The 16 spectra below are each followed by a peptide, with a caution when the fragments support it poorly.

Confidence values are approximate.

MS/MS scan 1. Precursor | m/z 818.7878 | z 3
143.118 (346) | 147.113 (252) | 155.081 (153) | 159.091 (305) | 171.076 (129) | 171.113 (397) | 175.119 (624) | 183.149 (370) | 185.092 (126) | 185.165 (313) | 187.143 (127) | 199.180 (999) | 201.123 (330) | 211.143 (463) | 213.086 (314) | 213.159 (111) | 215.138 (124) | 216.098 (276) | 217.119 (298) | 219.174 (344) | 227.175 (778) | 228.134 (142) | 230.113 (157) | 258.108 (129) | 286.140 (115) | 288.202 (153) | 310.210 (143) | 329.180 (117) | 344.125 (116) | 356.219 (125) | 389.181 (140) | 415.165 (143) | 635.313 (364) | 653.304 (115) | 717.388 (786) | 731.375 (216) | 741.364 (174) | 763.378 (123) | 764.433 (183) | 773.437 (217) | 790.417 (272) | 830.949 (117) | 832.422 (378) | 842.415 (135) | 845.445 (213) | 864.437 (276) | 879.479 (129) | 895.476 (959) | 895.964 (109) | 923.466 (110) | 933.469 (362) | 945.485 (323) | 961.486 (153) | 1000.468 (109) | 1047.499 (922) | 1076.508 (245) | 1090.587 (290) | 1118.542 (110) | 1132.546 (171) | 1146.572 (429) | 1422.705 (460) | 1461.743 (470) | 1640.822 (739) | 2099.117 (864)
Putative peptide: LLEPLVTQVTTLVNTN(deam)SKGPSNK 85%
Explained intensity: 41% | Precursor neutral mass: 2453.342 Da | Stretches of unproven order: P4-V6, T7-V9, T10-L12, S17-N22
Fragment ions: 147.113: y1; 199.180: a2; 227.175: b2; 310.210: internal-PLV; 329.180: internal-VTQ; 356.219: b3; 717.388: y7; 731.375: y14^2+; 832.422: y8; 895.476: y17^2+; 933.469: y9; 1047.499: y10; 1146.572: y11; 1461.743: y14; 2099.117: y20

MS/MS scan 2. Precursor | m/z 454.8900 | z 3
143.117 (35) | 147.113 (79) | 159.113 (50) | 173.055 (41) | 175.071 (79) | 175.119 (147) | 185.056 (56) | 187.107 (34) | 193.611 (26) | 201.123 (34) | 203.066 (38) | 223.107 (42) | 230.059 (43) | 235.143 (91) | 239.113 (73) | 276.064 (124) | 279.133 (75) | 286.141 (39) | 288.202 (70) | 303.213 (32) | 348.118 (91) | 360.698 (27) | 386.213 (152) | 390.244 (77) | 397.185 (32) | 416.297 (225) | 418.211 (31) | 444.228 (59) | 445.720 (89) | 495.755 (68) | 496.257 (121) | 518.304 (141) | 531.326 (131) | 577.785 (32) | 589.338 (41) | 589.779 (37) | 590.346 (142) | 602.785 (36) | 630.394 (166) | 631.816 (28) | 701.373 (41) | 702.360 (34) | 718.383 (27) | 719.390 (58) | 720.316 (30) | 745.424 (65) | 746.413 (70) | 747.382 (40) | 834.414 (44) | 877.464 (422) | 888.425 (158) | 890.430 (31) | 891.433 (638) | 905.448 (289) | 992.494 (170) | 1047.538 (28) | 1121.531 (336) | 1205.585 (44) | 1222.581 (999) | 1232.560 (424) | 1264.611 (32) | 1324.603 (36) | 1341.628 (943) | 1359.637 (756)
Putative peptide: unassigned
Precursor neutral mass: 1361.648 Da

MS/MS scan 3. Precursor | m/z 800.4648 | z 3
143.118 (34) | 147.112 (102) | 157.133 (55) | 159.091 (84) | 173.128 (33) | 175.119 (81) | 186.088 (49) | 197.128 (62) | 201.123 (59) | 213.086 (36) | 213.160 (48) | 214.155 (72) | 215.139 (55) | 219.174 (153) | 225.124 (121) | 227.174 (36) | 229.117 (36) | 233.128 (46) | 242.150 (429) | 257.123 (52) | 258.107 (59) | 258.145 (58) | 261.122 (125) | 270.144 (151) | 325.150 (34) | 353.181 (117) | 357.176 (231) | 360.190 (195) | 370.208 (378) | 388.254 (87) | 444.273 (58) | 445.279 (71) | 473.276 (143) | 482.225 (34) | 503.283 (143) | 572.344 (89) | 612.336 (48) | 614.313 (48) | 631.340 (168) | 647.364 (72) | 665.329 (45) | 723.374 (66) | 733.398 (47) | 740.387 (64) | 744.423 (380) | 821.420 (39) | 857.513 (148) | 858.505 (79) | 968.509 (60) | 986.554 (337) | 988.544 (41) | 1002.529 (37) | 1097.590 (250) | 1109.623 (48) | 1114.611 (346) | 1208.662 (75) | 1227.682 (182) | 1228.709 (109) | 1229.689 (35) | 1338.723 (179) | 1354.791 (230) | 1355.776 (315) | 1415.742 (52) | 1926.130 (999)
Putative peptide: unknown
Precursor neutral mass: 2398.373 Da

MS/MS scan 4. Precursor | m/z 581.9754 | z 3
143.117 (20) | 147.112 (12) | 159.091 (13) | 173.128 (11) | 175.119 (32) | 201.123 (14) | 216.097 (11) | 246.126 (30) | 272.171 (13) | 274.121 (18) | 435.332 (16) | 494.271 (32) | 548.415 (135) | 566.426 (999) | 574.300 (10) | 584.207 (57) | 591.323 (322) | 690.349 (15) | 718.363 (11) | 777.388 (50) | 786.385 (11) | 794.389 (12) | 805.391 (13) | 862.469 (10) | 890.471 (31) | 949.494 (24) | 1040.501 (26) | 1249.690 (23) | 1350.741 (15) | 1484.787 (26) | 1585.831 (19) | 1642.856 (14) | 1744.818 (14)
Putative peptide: TGTTLK(me)YTC(cam)LPGYVR 80%
Precursor neutral mass: 1742.904 Da
Fragment ions: 175.119: y1; 494.271: y4; 574.300: y5-17; 591.323: y5; 862.469: b8-18; 1040.501: b9; 1484.787: y12; 1585.831: y13; 1642.856: y14

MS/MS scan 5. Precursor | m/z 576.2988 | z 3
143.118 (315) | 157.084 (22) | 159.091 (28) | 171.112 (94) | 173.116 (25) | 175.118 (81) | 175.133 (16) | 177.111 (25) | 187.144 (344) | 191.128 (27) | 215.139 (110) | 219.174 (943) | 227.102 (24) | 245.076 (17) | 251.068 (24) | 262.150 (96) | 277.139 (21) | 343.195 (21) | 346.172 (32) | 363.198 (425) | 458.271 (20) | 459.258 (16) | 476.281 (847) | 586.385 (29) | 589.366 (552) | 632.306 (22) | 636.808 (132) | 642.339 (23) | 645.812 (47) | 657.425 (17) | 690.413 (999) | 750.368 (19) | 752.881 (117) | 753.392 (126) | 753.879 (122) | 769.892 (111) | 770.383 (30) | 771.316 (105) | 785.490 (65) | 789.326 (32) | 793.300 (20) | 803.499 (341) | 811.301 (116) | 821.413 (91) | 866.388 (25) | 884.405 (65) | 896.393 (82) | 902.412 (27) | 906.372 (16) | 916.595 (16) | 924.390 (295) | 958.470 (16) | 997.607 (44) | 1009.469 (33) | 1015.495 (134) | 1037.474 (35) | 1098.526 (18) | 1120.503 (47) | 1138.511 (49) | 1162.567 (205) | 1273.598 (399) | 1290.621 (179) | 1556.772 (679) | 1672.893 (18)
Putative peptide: GLGTDEESILTLLTSR + a sodium ion in place of a proton (+21.982 Da) (site open) 90%
Precursor neutral mass: 1725.875 Da
Fragment ions: 143.118: a2; 171.112: b2; 175.118: y1; 187.144: internal-LT-28; 215.139: internal-LT; 262.150: y2; 346.172: y3-17; 363.198: y3; 458.271: y4-18; 459.258: y4-17; 476.281: y4; 589.366: y5; 642.339: y11^2+; 690.413: y6; 769.892: y14-18^2+; 770.383: y14-17^2+; 785.490: y7-18; 793.300: b8-18; 803.499: y7; 811.301: b8; 896.393: a9; 906.372: b9-18; 924.390: b9; 1037.474: b10; 1120.503: b11-18; 1138.511: b11; 1556.772: y14

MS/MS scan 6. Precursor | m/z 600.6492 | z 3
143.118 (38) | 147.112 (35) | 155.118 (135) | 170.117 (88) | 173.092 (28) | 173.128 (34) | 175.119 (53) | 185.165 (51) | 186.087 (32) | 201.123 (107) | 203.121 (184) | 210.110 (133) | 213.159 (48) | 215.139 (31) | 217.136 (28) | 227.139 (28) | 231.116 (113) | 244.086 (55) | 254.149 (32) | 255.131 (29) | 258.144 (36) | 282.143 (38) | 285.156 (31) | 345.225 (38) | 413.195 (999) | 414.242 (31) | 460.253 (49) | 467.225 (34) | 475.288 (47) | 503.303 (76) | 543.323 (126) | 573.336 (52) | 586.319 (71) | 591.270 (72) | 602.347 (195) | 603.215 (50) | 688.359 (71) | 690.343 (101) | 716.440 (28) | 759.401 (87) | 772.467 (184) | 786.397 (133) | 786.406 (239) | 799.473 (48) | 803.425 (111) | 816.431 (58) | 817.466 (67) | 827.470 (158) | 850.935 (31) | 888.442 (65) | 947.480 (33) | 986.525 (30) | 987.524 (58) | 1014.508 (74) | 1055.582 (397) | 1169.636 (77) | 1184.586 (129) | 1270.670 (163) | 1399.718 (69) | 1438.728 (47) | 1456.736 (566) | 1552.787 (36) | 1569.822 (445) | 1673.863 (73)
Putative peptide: VMLGETNPADSK(me)PGTIR 85%
Explained intensity: 37% | Precursor neutral mass: 1798.926 Da | Stretches of unproven order: P8-D10, S11-K12, P13-I16
Fragment ions: 175.119: y1; 203.121: a2; 231.116: b2; 543.323: y5; 772.467: y7; 850.935: y16^2+; 1055.582: y10; 1169.636: y11; 1270.670: y12; 1399.718: y13; 1438.728: y14-18; 1456.736: y14; 1552.787: y15-17; 1569.822: y15

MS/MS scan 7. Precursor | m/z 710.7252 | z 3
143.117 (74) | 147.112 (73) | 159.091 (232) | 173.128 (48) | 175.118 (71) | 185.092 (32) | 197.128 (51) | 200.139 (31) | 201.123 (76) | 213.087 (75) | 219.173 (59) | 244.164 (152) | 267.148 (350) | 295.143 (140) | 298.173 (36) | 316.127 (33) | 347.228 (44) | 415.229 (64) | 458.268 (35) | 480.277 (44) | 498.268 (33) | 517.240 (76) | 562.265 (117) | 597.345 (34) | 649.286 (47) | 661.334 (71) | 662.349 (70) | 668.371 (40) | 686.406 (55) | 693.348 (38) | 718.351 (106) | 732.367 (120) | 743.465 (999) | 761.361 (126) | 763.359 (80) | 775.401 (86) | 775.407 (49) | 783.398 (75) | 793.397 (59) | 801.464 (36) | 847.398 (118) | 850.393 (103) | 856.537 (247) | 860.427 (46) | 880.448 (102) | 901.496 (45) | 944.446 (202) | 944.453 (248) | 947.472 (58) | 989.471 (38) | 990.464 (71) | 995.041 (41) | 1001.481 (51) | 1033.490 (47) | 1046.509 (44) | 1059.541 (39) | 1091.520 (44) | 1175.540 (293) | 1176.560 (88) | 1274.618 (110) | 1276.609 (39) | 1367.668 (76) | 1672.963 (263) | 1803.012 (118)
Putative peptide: AAWEAGK(me)FGNEVIPVTVTVK 35%
Precursor neutral mass: 2129.154 Da
Fragment ions: 147.112: y1; 159.091: immonium W; 298.173: internal-PVT; 347.228: y3; 743.465: y7; 783.398: b15-18^2+; 801.464: y15^2+; 856.537: y8; 901.496: y17^2+; 1046.509: b10; 1175.540: b11; 1274.618: b12; 1672.963: y16

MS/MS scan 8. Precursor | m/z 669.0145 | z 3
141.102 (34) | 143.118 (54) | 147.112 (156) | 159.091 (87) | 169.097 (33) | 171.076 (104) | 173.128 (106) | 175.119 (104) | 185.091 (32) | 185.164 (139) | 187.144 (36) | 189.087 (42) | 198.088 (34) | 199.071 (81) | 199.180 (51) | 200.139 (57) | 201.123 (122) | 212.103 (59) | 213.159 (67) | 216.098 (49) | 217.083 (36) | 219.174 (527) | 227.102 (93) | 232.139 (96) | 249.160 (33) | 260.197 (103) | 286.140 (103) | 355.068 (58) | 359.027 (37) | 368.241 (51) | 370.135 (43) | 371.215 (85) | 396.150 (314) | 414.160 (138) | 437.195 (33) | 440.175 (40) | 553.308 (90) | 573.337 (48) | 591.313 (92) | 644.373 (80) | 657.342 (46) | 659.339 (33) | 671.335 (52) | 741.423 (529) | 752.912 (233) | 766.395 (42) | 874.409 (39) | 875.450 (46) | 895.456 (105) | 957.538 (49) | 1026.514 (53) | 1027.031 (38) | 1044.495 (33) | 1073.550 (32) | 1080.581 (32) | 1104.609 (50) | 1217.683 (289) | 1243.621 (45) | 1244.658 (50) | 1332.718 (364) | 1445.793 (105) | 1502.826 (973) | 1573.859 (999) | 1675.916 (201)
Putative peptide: ESNTAGIDIFSK(me)FSAYIK 80%
Precursor neutral mass: 2004.022 Da
Fragment ions: 147.112: y1; 189.087: a2; 198.088: internal-NT-18; 199.071: b2-18; 216.098: internal-NT; 217.083: b2; 260.197: y2; 286.140: internal-GID; 414.160: b4-18; 957.538: y8; 1104.609: y9; 1217.683: y10; 1332.718: y11; 1445.793: y12; 1502.826: y13; 1573.859: y14

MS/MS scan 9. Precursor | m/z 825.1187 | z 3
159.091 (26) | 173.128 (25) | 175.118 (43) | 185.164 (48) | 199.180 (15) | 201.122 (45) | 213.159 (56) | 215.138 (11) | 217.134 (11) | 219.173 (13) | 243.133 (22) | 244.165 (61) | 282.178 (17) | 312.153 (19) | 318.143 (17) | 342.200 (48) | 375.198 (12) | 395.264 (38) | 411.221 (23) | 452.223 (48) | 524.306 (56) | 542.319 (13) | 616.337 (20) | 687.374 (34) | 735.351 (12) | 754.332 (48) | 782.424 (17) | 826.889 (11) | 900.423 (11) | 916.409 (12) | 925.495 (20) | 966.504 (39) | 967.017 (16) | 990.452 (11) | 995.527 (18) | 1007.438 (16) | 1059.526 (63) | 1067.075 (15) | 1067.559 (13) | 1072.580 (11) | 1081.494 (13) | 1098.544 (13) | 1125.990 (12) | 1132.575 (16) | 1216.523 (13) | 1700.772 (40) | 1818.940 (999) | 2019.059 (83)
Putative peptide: VLELSIPASAEQIQH(cam)LAGAIAER 35%
Precursor neutral mass: 2472.334 Da
Fragment ions: 173.128: internal-LS-28; 175.118: y1; 185.164: a2; 201.122: internal-LS; 213.159: b2; 215.138: internal-LE-28; 243.133: internal-LE; 282.178: internal-IPA; 342.200: b3; 375.198: y3; 524.306: b5-18; 542.319: b5; 616.337: y6; 687.374: y7; 782.424: y14^2+; 966.504: y18^2+; 1818.940: y17; 2019.059: y19

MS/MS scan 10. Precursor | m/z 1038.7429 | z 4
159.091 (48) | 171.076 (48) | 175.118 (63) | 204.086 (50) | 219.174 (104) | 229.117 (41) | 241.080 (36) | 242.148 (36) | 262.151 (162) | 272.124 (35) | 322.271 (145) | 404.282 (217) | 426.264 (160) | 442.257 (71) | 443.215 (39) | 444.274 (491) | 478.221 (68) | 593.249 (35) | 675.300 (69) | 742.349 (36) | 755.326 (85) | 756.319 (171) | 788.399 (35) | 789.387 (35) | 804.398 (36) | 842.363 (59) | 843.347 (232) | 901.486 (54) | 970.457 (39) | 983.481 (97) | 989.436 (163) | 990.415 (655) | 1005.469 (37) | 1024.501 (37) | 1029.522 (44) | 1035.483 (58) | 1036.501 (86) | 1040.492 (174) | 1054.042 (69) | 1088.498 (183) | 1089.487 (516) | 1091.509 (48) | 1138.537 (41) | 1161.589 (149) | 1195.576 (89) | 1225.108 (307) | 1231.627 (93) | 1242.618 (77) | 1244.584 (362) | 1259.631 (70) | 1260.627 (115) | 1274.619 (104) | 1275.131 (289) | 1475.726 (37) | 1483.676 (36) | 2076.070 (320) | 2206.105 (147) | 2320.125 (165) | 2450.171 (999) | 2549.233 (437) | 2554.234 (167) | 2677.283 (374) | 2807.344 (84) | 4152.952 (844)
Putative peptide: SFQLAVETFHQQHPQVIDVDEVEETGVVFSYN(deam)TDSR 90%
Explained intensity: 31% | Precursor neutral mass: 4150.942 Da | Stretches of unproven order: S1-D20, E24-V27, T33-D34
Fragment ions: 175.118: y1; 262.151: y2; 443.215: internal-IDVD; 478.221: y4; 593.249: y5; 756.319: y6; 843.347: y7; 990.415: y8; 1089.487: y9; 1225.108: b21^2+; 1274.619: b22^2+; 1275.131: b22^2+ isotope; 2320.125: b20; 2677.283: b23

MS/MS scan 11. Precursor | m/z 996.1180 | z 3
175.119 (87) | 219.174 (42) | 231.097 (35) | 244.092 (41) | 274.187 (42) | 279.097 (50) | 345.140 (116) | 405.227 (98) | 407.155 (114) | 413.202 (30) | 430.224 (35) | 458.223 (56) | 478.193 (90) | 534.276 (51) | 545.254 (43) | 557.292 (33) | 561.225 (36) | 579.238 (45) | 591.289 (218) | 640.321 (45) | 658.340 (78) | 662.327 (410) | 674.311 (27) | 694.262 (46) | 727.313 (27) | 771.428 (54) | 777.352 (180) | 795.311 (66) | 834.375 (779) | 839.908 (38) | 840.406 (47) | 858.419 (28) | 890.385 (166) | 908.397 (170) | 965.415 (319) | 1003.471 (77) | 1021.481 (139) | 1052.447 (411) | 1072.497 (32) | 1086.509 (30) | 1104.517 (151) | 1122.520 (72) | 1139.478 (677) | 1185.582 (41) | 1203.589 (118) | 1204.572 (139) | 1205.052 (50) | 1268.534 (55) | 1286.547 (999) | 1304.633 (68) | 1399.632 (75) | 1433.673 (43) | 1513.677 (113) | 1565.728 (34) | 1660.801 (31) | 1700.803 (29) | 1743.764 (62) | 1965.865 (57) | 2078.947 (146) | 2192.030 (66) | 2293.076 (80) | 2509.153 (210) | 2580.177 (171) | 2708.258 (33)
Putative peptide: YDQATDTILTVTENIFSSMGDAGEMVR, carrying a sodium ion in place of a proton (+21.982 Da) at an undetermined site 90%
Precursor neutral mass: 2985.332 Da
Fragment ions: 175.119: y1; 244.092: internal-DQ; 274.187: y2; 279.097: b2; 405.227: y3; 407.155: b3; 478.193: b4; 561.225: b5-18; 579.238: b5; 591.289: y5; 662.327: y6; 694.262: b6; 777.352: y7; 795.311: b7; 834.375: y8; 890.385: b8-18; 908.397: b8; 965.415: y9; 1003.471: b9-18; 1021.481: b9; 1052.447: y10; 1104.517: b10-18; 1122.520: b10; 1139.478: y11; 1203.589: b11-18; 1268.534: y12-18; 1286.547: y12; 1304.633: b12-18; 1399.632: y13; 1513.677: y14; 1700.803: b15; 1965.865: y18; 2078.947: y19; 2192.030: y20; 2293.076: y21; 2509.153: y23; 2580.177: y24; 2708.258: y25

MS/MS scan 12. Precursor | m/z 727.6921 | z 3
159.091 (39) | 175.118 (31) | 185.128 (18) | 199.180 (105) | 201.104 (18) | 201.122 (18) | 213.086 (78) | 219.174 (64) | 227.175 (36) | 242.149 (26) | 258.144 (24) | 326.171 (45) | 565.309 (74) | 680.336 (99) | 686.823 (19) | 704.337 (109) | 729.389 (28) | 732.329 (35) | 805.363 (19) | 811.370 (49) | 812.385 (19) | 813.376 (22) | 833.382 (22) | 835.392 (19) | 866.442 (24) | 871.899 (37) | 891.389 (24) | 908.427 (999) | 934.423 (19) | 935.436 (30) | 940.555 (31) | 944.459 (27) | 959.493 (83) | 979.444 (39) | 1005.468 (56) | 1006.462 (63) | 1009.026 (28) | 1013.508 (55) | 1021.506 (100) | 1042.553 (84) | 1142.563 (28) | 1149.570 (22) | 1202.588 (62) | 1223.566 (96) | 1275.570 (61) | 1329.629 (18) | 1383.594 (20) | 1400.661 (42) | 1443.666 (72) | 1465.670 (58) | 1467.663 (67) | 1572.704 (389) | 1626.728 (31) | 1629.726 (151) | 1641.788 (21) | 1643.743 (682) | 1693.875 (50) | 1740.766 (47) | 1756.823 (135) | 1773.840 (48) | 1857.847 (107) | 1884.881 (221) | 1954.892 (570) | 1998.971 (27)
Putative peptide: unidentified
Precursor neutral mass: 2180.054 Da

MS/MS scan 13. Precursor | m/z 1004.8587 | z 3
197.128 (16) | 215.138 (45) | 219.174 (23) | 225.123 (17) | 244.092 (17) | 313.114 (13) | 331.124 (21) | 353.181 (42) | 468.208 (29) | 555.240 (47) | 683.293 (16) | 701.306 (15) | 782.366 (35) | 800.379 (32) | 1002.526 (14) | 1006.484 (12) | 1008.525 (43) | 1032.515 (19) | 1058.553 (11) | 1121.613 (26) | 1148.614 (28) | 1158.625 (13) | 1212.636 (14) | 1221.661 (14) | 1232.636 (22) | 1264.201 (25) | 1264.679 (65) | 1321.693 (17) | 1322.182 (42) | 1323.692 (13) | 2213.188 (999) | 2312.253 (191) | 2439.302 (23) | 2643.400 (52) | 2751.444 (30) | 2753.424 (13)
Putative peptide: EIQDSQVPLEKETLK(ac)SLGEEIQESLK 15%; else EIQDSQVPLEK(ac)ETLKSLGEEIQESLK 15%
Precursor neutral mass: 3011.554 Da
Fragment ions (first sequence): 197.128: internal-VP; 215.138: a2; 225.123: b2-18; 244.092: internal-QD; 313.114: internal-QDS-18; 331.124: internal-QDS; 353.181: b3-18; 468.208: b4-18; 555.240: b5-18; 683.293: b6-18; 701.306: b6; 782.366: b7-18; 800.379: b7; 1032.515: y9; 1058.553: y18^2+; 1232.636: y11; 1264.201: y22^2+; 1321.693: y23^2+; 2213.188: y19; 2312.253: y20; 2753.424: b24

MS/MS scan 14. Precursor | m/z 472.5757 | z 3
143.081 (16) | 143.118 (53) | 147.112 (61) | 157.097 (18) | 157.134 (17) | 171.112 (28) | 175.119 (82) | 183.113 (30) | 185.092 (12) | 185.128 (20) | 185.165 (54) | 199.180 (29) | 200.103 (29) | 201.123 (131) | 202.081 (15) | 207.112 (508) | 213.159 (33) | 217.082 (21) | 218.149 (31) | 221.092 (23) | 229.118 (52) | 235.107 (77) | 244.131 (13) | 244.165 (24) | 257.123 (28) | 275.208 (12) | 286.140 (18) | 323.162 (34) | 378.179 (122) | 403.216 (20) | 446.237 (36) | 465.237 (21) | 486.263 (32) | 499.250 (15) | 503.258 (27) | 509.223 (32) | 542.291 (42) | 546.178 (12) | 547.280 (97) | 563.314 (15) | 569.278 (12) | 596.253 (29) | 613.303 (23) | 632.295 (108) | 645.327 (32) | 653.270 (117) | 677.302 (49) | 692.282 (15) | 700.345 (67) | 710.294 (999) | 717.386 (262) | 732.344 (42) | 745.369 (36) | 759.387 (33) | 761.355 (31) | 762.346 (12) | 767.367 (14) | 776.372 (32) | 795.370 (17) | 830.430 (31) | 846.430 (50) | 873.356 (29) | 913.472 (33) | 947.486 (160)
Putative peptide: EK(me)QAALEEEQAR 25%; else E(me)KQAALEEEQAR 5%
Precursor neutral mass: 1414.705 Da
Fragment ions (first sequence): 175.119: y1; 244.165: a2; 503.258: y4; 542.291: b5; 632.295: y5; 761.355: y6; 913.472: b8

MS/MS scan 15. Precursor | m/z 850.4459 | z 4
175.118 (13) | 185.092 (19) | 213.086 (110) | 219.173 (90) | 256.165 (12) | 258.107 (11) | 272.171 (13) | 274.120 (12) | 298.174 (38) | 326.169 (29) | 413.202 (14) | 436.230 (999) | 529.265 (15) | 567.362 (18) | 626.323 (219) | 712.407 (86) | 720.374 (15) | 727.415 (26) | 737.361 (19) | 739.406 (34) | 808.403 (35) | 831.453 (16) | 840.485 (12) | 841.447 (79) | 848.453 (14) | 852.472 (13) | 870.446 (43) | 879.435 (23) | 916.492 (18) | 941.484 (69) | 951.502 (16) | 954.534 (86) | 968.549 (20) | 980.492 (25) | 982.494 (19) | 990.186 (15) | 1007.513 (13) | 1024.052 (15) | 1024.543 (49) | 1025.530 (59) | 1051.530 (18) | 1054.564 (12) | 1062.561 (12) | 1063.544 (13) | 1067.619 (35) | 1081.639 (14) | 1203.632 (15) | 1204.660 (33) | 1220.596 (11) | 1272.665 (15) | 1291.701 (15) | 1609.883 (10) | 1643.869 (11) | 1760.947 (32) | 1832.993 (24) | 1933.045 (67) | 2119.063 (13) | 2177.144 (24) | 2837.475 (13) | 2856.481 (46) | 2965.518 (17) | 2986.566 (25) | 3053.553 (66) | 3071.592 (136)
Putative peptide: no confident match
Precursor neutral mass: 3397.754 Da

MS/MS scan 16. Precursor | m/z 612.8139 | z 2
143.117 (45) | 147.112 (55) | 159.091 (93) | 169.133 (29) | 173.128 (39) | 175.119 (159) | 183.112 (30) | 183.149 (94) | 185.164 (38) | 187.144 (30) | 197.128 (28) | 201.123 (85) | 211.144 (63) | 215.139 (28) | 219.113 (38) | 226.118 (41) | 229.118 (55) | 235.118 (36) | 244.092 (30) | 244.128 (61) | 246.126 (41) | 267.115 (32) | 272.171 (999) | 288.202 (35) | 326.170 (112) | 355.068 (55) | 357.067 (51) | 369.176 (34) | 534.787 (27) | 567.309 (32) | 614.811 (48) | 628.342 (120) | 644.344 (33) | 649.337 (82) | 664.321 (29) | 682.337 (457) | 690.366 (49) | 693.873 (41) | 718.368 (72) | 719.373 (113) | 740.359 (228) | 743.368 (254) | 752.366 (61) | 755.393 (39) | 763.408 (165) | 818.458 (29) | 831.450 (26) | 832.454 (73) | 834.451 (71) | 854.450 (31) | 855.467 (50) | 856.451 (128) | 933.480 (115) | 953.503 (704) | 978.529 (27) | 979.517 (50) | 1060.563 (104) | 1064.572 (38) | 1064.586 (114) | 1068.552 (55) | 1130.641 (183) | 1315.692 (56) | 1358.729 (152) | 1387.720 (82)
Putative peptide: N(deam)GVPLDLQDPR 95%
Explained intensity: 48% | Precursor neutral mass: 1223.613 Da | Stretches of unproven order: N1-V3, L7-D9
Fragment ions: 175.119: y1; 244.128: a3; 272.171: y2; 326.170: internal-PLD; 369.176: b4; 567.309: internal-PLDLQ; 628.342: y5; 682.337: internal-PLDLQD; 743.368: y6; 856.451: y7; 953.503: y8

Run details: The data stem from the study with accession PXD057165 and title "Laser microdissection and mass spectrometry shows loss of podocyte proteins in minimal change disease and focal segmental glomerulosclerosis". Derived from Homo sapiens. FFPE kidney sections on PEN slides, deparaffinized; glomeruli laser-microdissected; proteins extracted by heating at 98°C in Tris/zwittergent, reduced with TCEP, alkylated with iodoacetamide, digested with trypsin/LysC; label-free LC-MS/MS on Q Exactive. The digesting enzyme was trypsin. Source instrument: Q Exactive.